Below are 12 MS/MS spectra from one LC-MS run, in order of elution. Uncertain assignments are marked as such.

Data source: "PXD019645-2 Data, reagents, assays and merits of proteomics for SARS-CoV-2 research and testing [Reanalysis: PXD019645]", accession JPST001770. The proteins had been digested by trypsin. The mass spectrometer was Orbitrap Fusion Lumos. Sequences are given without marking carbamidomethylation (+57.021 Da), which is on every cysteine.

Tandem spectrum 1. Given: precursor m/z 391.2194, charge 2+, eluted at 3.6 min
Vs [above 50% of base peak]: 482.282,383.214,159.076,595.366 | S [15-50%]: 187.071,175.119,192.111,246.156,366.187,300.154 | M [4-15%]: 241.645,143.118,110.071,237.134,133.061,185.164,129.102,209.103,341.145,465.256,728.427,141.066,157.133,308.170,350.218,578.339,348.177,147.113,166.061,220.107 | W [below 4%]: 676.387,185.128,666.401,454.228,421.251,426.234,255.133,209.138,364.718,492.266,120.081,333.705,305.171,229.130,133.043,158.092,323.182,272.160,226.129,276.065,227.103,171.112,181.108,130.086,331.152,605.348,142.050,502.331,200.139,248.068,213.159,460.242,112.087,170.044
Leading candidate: DALVHAR (0.99)
Explained peaks:
ion	m/z
imm(H)	110.07
imm(R-NH3)	112.09
internal-AL-CO	157.13
y1-NH3	158.09
a2	159.08
y1	175.12
internal-HA-CO	181.11
internal-AL	185.13
internal-LV-CO	185.16
b2	187.07
internal-HA	209.10
internal-VH-CO	209.14
internal-LV	213.16
y2-NH3	229.13
internal-VH	237.13
y4^2+	241.65
y2	246.16
a3	272.16
b3	300.15
internal-VHA	308.17
y6^2+	333.71
internal-LVH	350.22
y3-NH3	366.19
y3	383.21
internal-ALVH	421.25
y4-NH3	465.26
y4	482.28
y5-NH3	578.34
y5	595.37
y6	666.40

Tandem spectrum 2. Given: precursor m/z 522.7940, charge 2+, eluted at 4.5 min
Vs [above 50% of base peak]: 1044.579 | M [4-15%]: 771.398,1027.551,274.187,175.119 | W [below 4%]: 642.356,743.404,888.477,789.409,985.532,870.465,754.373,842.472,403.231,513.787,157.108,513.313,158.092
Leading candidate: RVSAVEEVR (0.99)
Explained peaks:
ion	m/z
y1-H2O	157.11
y1-NH3	158.09
y1	175.12
y2	274.19
y3	403.23
b5	513.31
precursor-H2O^2+	513.79
b6	642.36
a7	743.40
b7-NH3	754.37
b7	771.40
y7	789.41
a8	842.47
b8	870.47
y8	888.48
precursor	1044.58

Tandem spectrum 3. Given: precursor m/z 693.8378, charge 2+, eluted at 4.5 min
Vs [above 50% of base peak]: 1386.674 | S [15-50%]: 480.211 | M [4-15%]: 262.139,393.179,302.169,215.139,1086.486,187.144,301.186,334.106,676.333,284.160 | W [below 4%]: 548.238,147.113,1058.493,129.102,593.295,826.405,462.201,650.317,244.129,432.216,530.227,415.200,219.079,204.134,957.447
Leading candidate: SSTRPPAEMEPGK (0.90)
Explained peaks:
ion	m/z
y1-H2O	129.10
y1	147.11
y2	204.13
y3-NH3	284.16
y3	301.19
b4	432.22
y12^2+	650.32
b8	826.41
b9	957.45
a10	1058.49
b10	1086.49
precursor	1386.67

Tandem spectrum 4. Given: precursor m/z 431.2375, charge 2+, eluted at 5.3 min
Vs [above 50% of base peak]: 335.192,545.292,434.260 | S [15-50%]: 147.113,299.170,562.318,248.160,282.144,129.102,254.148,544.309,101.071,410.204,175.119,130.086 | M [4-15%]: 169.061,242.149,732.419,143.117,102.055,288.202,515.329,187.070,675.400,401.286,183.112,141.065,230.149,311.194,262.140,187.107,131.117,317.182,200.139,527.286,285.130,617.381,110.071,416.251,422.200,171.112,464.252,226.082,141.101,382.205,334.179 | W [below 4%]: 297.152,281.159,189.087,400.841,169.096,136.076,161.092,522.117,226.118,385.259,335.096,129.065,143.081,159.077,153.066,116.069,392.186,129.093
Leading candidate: EGLQVSTK (0.99)
Explained peaks:
ion	m/z
imm(Q)	101.07
a1	102.06
y1-H2O	129.10
y1-NH3	130.09
internal-GL-CO	143.12
y1	147.11
a2	159.08
internal-ST-CO	161.09
b2-H2O	169.06
internal-VS-H2O	169.10
internal-GL	171.11
b2	187.07
internal-VS	187.11
internal-ST	189.09
y2-H2O	230.15
internal-LQ	242.15
y2	248.16
b3-H2O	282.14
internal-GLQ	299.17
y3-H2O	317.18
y3	335.19
b4-H2O	410.20
y4-H2O	416.25
y4	434.26
b5	527.29
y5-H2O	544.31
y5-NH3	545.29
y5	562.32
y6	675.40
y7	732.42

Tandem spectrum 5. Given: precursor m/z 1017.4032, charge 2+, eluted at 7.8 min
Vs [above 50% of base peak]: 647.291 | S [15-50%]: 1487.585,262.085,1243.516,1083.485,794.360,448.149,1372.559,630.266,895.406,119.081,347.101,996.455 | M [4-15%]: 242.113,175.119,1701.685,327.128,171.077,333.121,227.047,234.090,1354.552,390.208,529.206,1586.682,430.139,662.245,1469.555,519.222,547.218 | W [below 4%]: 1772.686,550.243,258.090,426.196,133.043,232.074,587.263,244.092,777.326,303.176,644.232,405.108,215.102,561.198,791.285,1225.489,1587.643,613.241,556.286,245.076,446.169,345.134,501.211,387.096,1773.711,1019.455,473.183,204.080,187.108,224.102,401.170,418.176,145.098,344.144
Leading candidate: TCADVDECSTTFPCSQR (0.99)
Explained peaks:
ion	m/z
imm(C(cam))	133.04
y1	175.12
internal-DV-CO	187.11
internal-CA-CO	204.08
internal-DV	215.10
internal-CA	232.07
a2	234.09
internal-DE	245.08
internal-PC	258.09
b2	262.09
y2	303.18
b3	333.12
internal-VDE	344.14
internal-CAD	347.10
internal-DEC-H2O	387.10
y3	390.21
internal-DEC	405.11
b4-H2O	430.14
internal-CADV	446.17
b4	448.15
internal-PCSQ	473.18
a5	519.22
b5-H2O	529.21
b5	547.22
y4	550.24
y5-NH3	630.27
b6-H2O	644.23
y5	647.29
b6	662.25
y6-NH3	777.33
b7	791.29
y6	794.36
y7	895.41
y8	996.46
y9	1083.49
y10	1243.52
y11-H2O	1354.55
y11	1372.56
y12	1487.59
y14	1701.69

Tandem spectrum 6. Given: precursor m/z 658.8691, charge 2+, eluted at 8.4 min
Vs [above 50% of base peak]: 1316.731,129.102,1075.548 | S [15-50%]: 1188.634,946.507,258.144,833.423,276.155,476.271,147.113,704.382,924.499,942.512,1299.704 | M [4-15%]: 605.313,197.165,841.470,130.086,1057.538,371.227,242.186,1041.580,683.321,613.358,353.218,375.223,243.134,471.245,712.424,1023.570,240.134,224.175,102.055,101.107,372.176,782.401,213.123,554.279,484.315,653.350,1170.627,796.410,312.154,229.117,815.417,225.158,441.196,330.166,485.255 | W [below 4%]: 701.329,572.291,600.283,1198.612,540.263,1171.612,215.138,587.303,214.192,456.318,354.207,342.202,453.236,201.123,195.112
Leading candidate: KLELEVETVEK (0.99)
Explained peaks:
ion	m/z
a1	101.11
imm(E)	102.06
y1-H2O	129.10
y1-NH3	130.09
y1	147.11
internal-TV	201.12
a2	214.19
internal-LE-CO	215.14
b2-H2O	224.18
b2-NH3	225.16
internal-EV	229.12
b2	242.19
internal-LE	243.13
y2-H2O	258.14
y2	276.16
internal-VET-H2O	312.15
internal-VET	330.17
internal-LEV	342.20
b3-H2O	353.22
b3	371.23
internal-ELE	372.18
y3	375.22
a4	456.32
internal-ELEV	471.25
y4	476.27
b4	484.32
y5-H2O	587.30
y5	605.31
b5	613.36
y6	704.38
b6	712.42
y7-H2O	815.42
y7	833.42
b7	841.47
b8-H2O	924.50
b8	942.51
y8	946.51
b9-H2O	1023.57
b9	1041.58
y9-H2O	1057.54
y9	1075.55
b10	1170.63
y10-NH3	1171.61
y10	1188.63
precursor	1316.73

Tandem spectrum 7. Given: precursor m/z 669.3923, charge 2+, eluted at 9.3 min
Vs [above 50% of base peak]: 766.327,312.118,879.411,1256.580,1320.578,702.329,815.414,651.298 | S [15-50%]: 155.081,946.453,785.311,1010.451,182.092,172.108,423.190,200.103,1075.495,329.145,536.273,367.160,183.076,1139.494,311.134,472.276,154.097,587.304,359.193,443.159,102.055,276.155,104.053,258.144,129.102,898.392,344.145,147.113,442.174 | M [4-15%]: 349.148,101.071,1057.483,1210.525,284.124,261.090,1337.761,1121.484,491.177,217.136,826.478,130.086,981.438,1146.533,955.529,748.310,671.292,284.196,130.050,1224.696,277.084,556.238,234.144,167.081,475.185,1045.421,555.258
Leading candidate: IGIVEHTLLQSK (0.80)
Explained peaks:
ion	m/z
imm(Q)	101.07
imm(E)	102.06
y1-H2O	129.10
y1-NH3	130.09
y1	147.11
y2	234.14
b3	284.20
y7	826.48
y8	955.53
y11	1224.70

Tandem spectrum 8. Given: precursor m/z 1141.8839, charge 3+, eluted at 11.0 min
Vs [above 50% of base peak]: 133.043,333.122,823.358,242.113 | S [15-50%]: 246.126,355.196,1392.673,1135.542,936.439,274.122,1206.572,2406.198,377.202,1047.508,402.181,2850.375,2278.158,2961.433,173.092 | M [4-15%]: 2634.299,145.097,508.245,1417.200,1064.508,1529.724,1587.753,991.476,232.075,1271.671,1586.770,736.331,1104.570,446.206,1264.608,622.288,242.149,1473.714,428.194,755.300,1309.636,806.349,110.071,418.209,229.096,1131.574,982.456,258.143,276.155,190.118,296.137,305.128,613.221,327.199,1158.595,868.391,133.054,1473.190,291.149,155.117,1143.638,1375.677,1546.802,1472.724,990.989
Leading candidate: TACIQSENNGAALLSAHVGHSVAAQISNNMTEK (0.99)
Explained peaks:
ion	m/z
imm(H)	110.07
imm(C(cam))	133.04
a2	145.10
b2	173.09
internal-AC	232.08
internal-IQ	242.15
internal-CI-CO	246.13
y2-H2O	258.14
internal-CI	274.12
y2	276.16
internal-SAH	296.14
a3	305.13
b3	333.12
y3	377.20
internal-CIQ	402.18
a4	418.21
b4-H2O	428.19
b4	446.21
y4	508.25
y5	622.29
y6	736.33
y7-NH3	806.35
y7	823.36
y8	936.44
y19-NH3^2+	982.46
y19^2+	990.99
y20^2+	1047.51
y9	1064.51
y10	1135.54
y11	1206.57
y13	1392.67
y28-NH3^2+	1417.20
y14	1529.72
y15	1586.77
y22	2278.16
y24	2406.20
y26	2634.30
y28	2850.38
y29-NH3	2961.43

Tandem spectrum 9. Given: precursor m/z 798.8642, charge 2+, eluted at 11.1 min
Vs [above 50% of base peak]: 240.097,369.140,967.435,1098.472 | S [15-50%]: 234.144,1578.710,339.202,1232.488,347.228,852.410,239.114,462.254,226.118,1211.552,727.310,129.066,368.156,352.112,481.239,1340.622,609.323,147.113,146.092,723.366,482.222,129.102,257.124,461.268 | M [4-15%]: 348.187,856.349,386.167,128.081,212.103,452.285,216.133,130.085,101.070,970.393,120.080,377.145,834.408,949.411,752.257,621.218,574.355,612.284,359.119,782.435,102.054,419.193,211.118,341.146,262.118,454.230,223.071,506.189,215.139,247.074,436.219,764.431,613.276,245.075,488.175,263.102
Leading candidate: QQELMDENFDLSK (0.99)
Explained peaks:
ion	m/z
a1	101.07
imm(E)	102.05
imm(F)	120.08
y1-H2O	129.10
y1-NH3	130.09
y1	147.11
y2-H2O	216.13
y2	234.14
b2-H2O	239.11
b2-NH3	240.10
internal-DE	245.08
internal-MD	247.07
b2	257.12
internal-NF	262.12
internal-FD	263.10
y3	347.23
internal-DEN	359.12
b3-H2O	368.16
b3-NH3	369.14
internal-NFD	377.15
b3	386.17
y4	462.25
b4-H2O	481.24
b4-NH3	482.22
internal-DENF	506.19
y5	609.32
b5-H2O	612.28
y6	723.37
b6-H2O	727.31
y7	852.41
b7-H2O	856.35
y8	967.44
b8-H2O	970.39
y9	1098.47
y10	1211.55
b10-H2O	1232.49

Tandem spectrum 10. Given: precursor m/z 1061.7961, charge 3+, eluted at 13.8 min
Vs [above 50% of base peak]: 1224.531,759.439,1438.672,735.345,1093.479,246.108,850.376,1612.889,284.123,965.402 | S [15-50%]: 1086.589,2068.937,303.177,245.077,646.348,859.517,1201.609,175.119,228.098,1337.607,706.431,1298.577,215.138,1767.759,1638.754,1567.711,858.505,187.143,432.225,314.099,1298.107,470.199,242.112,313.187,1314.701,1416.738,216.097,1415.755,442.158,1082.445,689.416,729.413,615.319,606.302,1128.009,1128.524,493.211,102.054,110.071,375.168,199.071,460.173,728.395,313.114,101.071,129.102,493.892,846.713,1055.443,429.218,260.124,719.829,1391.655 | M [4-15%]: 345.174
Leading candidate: QSDEEGPGEWSTLEAETLMKDDEICGTR (0.99)
Explained peaks:
ion	m/z
a1	101.07
imm(E)	102.05
y1	175.12
internal-TL-CO	187.14
b2-NH3	199.07
internal-TL	215.14
b2	216.10
internal-DE	245.08
internal-EGP	284.12
b3-H2O	313.11
b3-NH3	314.10
internal-WST	375.17
b4-H2O	442.16
b4	460.17
internal-PGEW	470.20
y4	493.21
y5	606.30
y12^2+	719.83
y6	735.35
y7	850.38
y8	965.40
y9	1093.48
y19^2+	1128.01
y10	1224.53
y23^2+	1298.11
y11	1337.61
y12	1438.67
y13	1567.71
y14	1638.75
y15	1767.76
y18	2068.94

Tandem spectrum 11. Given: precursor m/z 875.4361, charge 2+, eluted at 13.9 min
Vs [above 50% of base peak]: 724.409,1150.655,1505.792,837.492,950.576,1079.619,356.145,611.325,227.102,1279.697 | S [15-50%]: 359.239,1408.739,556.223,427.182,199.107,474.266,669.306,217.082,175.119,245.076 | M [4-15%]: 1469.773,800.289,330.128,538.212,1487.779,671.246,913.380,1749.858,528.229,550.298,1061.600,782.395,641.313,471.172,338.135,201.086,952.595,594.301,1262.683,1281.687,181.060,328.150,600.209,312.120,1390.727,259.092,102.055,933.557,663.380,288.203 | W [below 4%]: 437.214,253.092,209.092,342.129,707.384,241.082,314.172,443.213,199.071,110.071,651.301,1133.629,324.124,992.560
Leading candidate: DEPEEAELILHDALR (0.99)
Explained peaks:
ion	m/z
imm(E)	102.06
imm(H)	110.07
y1	175.12
internal-EP-CO	199.11
internal-EA	201.09
internal-EP-H2O	209.09
a2	217.08
internal-EP	227.10
internal-EE-H2O	241.08
b2	245.08
internal-HD	253.09
internal-EE	259.09
y2	288.20
internal-EEA-H2O	312.12
internal-AEL	314.17
internal-EEA	330.13
internal-EPE-H2O	338.14
b3	342.13
internal-EPE	356.15
y3	359.24
internal-PEEA	427.18
internal-LHDA	437.21
internal-EAEL	443.21
b4	471.17
y4	474.27
internal-PEEAE	556.22
y5-NH3	594.30
b5	600.21
y5	611.33
internal-PEEAEL	669.31
b6	671.25
y6-NH3	707.38
y6	724.41
b7	800.29
y7	837.49
b8	913.38
y8-NH3	933.56
y8	950.58
y9-H2O	1061.60
y9	1079.62
y10-NH3	1133.63
y10	1150.66
y11	1279.70
y12-H2O	1390.73
y12	1408.74
y13-H2O	1487.78
y13	1505.79
precursor	1749.86

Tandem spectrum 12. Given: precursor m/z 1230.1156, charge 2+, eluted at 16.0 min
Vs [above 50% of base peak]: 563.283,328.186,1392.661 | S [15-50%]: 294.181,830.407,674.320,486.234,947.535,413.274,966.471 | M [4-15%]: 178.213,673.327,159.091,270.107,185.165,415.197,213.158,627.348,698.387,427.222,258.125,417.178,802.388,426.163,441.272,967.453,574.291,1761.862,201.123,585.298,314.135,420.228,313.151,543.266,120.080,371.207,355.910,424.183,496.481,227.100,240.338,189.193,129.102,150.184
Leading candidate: IVDIWAGPSQPSELFQQPGDFK (0.90)
Explained peaks:
ion	m/z
imm(F)	120.08
y1-H2O	129.10
imm(W)	159.09
a2	185.17
b2	213.16
internal-WA	258.13
internal-PGD	270.11
y2	294.18
internal-PSQ	313.15
internal-PSE	314.14
b3	328.19
internal-IWA	371.21
a4	413.27
internal-DIW	415.20
internal-PGDF	417.18
b4	441.27
internal-DIWA	486.23
y5	563.28
internal-PSELF	574.29
b5	627.35
y6-H2O	673.33
y6-NH3	674.32
b6	698.39
y7-NH3	802.39
y8	966.47
y12	1392.66
y16	1761.86